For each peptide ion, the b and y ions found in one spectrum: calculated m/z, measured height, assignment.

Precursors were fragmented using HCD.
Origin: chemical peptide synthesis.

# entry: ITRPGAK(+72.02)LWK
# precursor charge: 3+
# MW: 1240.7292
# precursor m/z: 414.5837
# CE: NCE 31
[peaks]
mz: 147.11, int: 21 = y1
mz: 186.12, int: 2 = b3²⁺
mz: 215.14, int: 8 = b2
mz: 223.64, int: 1 = y3²⁺
mz: 263.16, int: 1 = b5²⁺
mz: 323.70, int: 1 = y4²⁺
mz: 333.19, int: 12 = y2
mz: 359.22, int: 1 = y5²⁺
mz: 398.74, int: 5 = b7²⁺
mz: 436.26, int: 3 = y7²⁺
mz: 446.28, int: 6 = y3
mz: 514.31, int: 12 = y8²⁺
mz: 525.31, int: 2 = b5
mz: 564.83, int: 100 = y9²⁺
mz: 596.35, int: 2 = b6
mz: 646.39, int: 1 = y4
mz: 774.45, int: 1 = y6
mz: 796.47, int: 10 = b7
mz: 871.50, int: 6 = y7
mz: 909.55, int: 1 = b8
$$$$

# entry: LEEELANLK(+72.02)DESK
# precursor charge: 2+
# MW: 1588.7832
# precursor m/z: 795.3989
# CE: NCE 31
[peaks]
mz: 147.11, int: 100 = y1
mz: 234.14, int: 15 = y2
mz: 243.13, int: 63 = b2
mz: 363.19, int: 9 = y3
mz: 372.18, int: 57 = b3
mz: 453.23, int: 1 = y7²⁺
mz: 488.75, int: 2 = y8²⁺
mz: 501.22, int: 15 = b4
mz: 614.30, int: 3 = b5
mz: 678.33, int: 24 = y5
mz: 685.34, int: 5 = b6
mz: 791.41, int: 12 = y6
mz: 799.38, int: 2 = b7
mz: 905.46, int: 23 = y7
mz: 976.49, int: 25 = y8
mz: 1089.58, int: 11 = y9
mz: 1218.62, int: 10 = y10
mz: 1347.66, int: 1 = y11
$$$$

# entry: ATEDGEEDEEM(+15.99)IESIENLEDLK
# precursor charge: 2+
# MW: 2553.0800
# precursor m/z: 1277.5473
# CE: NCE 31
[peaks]
mz: 147.11, int: 27 = y1
mz: 173.09, int: 18 = b2
mz: 260.20, int: 41 = y2
mz: 302.13, int: 9 = b3
mz: 375.22, int: 63 = y3
mz: 417.16, int: 22 = b4
mz: 474.18, int: 7 = b5
mz: 504.27, int: 65 = y4
mz: 603.23, int: 24 = b6
mz: 617.35, int: 23 = y5
mz: 731.39, int: 63 = y6
mz: 732.27, int: 11 = b7
mz: 847.30, int: 15 = b8
mz: 860.44, int: 83 = y7
mz: 973.52, int: 30 = y8
mz: 976.34, int: 8 = b9
mz: 1060.55, int: 100 = y9
mz: 1069.47, int: 3 = y18²⁺
mz: 1105.38, int: 9 = b10
mz: 1126.98, int: 4 = y19²⁺
mz: 1189.59, int: 72 = y10
mz: 1191.50, int: 2 = y20²⁺
mz: 1252.42, int: 10 = b11
mz: 1302.68, int: 37 = y11
mz: 1365.50, int: 6 = b12
mz: 1449.71, int: 13 = y12
mz: 1578.76, int: 21 = y13
mz: 1694.66, int: 1 = b15
mz: 1707.80, int: 7 = y14
mz: 1822.83, int: 5 = y15
mz: 1951.87, int: 4 = y16
$$$$

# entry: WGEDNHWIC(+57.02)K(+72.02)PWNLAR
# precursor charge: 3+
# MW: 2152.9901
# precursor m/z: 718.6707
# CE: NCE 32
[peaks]
mz: 175.12, int: 12 = y1
mz: 244.11, int: 4 = b2
mz: 246.16, int: 3 = y2
mz: 359.24, int: 6 = y3
mz: 373.15, int: 2 = b3
mz: 378.71, int: 19 = y6²⁺
mz: 463.18, int: 2 = b7²⁺
mz: 473.28, int: 13 = y4
mz: 478.77, int: 4 = y7²⁺
mz: 488.18, int: 1 = b4
mz: 599.74, int: 1 = b9²⁺
mz: 659.36, int: 15 = y5
mz: 739.28, int: 12 = b6
mz: 756.42, int: 100 = y6
mz: 833.92, int: 1 = y12²⁺
mz: 925.36, int: 5 = b7
mz: 955.95, int: 1 = y14²⁺
mz: 956.53, int: 12 = y7
mz: 984.46, int: 4 = y15²⁺
mz: 990.45, int: 1 = b15²⁺
mz: 1038.44, int: 4 = b8
mz: 1552.78, int: 1 = y11
mz: 1781.85, int: 1 = y13
$$$$

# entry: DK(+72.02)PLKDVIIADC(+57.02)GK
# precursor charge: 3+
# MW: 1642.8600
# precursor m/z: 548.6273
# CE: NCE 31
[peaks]
mz: 147.11, int: 100 = y1
mz: 204.13, int: 25 = y2
mz: 275.62, int: 8 = y5²⁺
mz: 316.15, int: 9 = b2
mz: 385.21, int: 22 = b6²⁺
mz: 413.20, int: 19 = b3
mz: 434.74, int: 5 = b7²⁺
mz: 479.19, int: 7 = y4
mz: 526.29, int: 100 = b4
mz: 654.38, int: 47 = b5
mz: 663.31, int: 17 = y6
mz: 769.41, int: 57 = b6
mz: 868.48, int: 44 = b7
mz: 981.56, int: 26 = b8
mz: 990.49, int: 21 = y9
mz: 1094.65, int: 6 = b9
$$$$

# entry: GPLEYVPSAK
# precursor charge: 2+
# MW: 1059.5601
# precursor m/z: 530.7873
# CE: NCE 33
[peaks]
mz: 147.11, int: 3 = y1
mz: 155.08, int: 57 = b2
mz: 218.15, int: 6 = y2
mz: 251.16, int: 1 = y5²⁺
mz: 268.17, int: 13 = b3
mz: 305.18, int: 5 = y3
mz: 397.21, int: 6 = b4
mz: 402.23, int: 100 = y4
mz: 501.30, int: 15 = y5
mz: 502.28, int: 5 = y9²⁺
mz: 560.27, int: 1 = b5
mz: 659.34, int: 1 = b6
mz: 664.37, int: 30 = y6
mz: 793.41, int: 38 = y7
mz: 906.49, int: 26 = y8
$$$$

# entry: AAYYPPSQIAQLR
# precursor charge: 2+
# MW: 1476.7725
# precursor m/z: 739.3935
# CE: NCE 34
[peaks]
mz: 143.08, int: 2 = b2
mz: 175.12, int: 9 = y1
mz: 288.20, int: 11 = y2
mz: 306.14, int: 24 = b3
mz: 416.26, int: 2 = y3
mz: 456.77, int: 9 = y8²⁺
mz: 469.21, int: 1 = b4
mz: 487.30, int: 4 = y4
mz: 505.29, int: 66 = y9²⁺
mz: 566.26, int: 1 = b5
mz: 586.82, int: 1 = y10²⁺
mz: 600.38, int: 4 = y5
mz: 728.44, int: 3 = y6
mz: 815.47, int: 7 = y7
mz: 912.53, int: 32 = y8
mz: 1009.58, int: 100 = y9
mz: 1172.64, int: 7 = y10
mz: 1335.71, int: 1 = y11
$$$$

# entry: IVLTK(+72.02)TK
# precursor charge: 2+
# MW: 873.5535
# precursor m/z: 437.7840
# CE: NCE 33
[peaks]
mz: 147.11, int: 16 = y1
mz: 213.16, int: 37 = b2
mz: 248.16, int: 14 = y2
mz: 314.21, int: 7 = b5²⁺
mz: 448.28, int: 34 = y3
mz: 549.32, int: 46 = y4
mz: 662.41, int: 100 = y5
mz: 761.48, int: 30 = y6
$$$$